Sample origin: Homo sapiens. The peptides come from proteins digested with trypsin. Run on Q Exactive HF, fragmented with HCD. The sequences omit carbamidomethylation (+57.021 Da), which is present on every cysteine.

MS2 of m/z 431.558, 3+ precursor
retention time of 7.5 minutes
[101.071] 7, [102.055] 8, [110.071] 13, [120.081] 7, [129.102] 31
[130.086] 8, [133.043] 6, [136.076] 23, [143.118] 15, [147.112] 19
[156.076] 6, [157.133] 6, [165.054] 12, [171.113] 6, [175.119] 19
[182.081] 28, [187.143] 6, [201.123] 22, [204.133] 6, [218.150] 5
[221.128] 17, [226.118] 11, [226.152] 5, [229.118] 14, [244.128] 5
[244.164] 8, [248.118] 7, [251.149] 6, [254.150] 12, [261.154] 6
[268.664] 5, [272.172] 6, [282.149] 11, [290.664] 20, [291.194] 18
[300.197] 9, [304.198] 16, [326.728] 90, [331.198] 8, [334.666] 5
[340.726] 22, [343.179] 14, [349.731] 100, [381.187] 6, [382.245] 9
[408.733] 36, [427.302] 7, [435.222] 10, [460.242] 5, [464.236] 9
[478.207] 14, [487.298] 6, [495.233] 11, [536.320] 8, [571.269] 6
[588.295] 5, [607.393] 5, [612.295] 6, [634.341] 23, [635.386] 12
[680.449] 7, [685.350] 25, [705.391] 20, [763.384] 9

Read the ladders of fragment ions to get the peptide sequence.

Neutral mass 1291.652 Da (precursor m/z 431.558, 3+).

y series, read from the C-terminus, starting from water plus a proton (19.018):
y1 147.112: +128.094 = K
y2 244.164: +97.052 = P
y3 331.198: +87.034 = S
y4 460.242: +129.044 = E
y5 588.295: +128.053 = Q
y6 685.350: +97.055 = P
From the end of the y ladder to the whole peptide (MH+): 607.31 = an open gap

Take a proton (1.007) as the start and read the b series from the N-terminus:
b2 244.128: +243.121 = a gap, perhaps D + K, or G + W, or R + S
b3 381.187: +137.059 = H
b4 495.233: +114.046 = N

Between the cleavages of b 495.233 and y 685.350, by the precursor mass: 113.08 = L/I

The steps fix <243.121>HNLPQESPK, where a mass stands for residues that they leave open. L stands for leucine or isoleucine, which have the same mass.

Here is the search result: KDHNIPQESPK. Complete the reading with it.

243.121 = KD (calculated 243.122)
Peptide mass: 1291.652 Da (calculated).

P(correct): 0.99
Peak identities:
129.10 → y1-H2O
685.35 → y6
147.11 → y1
343.18 → y6++
478.21 → b4-NH3
110.07 → imm. H
226.12 → b2-H2O
495.23 → b4
130.09 → y1-NH3
331.20 → y3
102.06 → imm. E
244.16 → y2
248.12 → b4++
101.07 → imm. Q
571.27 → y5-NH3
381.19 → b3
588.30 → y5
460.24 → y4
334.67 → y6-NH3++
244.13 → b2
226.15 → y2-H2O